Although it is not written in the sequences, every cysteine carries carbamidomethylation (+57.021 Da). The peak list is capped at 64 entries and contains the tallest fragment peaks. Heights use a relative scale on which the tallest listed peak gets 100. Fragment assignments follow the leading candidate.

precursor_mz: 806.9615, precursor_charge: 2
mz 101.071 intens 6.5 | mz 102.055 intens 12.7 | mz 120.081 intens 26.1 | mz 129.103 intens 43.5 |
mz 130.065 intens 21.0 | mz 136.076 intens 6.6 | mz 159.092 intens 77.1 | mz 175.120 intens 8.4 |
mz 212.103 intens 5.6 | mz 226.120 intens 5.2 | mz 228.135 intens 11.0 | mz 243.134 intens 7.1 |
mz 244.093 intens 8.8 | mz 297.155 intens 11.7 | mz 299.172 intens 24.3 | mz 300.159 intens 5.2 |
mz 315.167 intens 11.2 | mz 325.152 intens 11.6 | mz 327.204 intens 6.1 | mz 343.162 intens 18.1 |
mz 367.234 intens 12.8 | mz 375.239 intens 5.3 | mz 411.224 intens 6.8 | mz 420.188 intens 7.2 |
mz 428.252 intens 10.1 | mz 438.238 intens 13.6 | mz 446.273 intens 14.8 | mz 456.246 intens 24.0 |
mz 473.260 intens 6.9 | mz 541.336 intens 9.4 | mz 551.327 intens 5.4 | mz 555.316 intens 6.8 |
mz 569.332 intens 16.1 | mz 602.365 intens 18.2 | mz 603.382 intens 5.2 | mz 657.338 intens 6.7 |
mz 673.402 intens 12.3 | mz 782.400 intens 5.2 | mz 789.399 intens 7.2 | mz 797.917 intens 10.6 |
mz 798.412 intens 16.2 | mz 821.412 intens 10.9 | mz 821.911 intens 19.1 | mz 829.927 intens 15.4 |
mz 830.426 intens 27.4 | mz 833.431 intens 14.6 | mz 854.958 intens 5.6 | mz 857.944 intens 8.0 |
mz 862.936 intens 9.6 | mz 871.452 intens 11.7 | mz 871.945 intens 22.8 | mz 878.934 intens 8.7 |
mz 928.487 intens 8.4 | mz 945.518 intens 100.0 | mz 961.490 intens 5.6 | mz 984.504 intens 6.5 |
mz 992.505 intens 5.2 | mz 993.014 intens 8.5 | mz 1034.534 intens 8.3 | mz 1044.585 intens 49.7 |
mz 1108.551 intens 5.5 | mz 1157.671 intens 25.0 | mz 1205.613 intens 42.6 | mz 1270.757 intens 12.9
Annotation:
945.518 y9
473.260 y9++
1044.585 y10
1157.671 y11
1270.757 y12
244.093 b3
343.162 b4
456.246 b5
569.332 b6
129.103 y1-H2O
928.487 y9-NH3
325.152 b4-H2O
438.238 b5-H2O
102.055 a1
315.167 a4
428.252 a5
541.336 a6
327.204 int(GGVL)
657.338 int(PQNFAV)
101.071 Q immonium
120.081 F immonium
Top candidate: EGGVLIVPQNFAVAAK
Chance of being right: 90%
Lower-ranked matches: none found
Modified residues: none
Chemical formula: C74H121N19O21
Calculated monoisotopic mass: 1611.8984 Da
Explained intensity: 44%
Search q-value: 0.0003
Precursor neutral mass: 1611.908 Da
Specificity: one end was not made by the enzyme
Residues whose order the peaks leave open: E1-G3, P8-K16

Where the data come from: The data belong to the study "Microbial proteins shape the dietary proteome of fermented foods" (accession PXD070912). The sample: material: tempeh; extract: SDS lysate, S-Trap tryptic peptides. Protease for the digest: trypsin. Mass spectrometer: Orbitrap Exploris 480. Fragmentation method: HCD.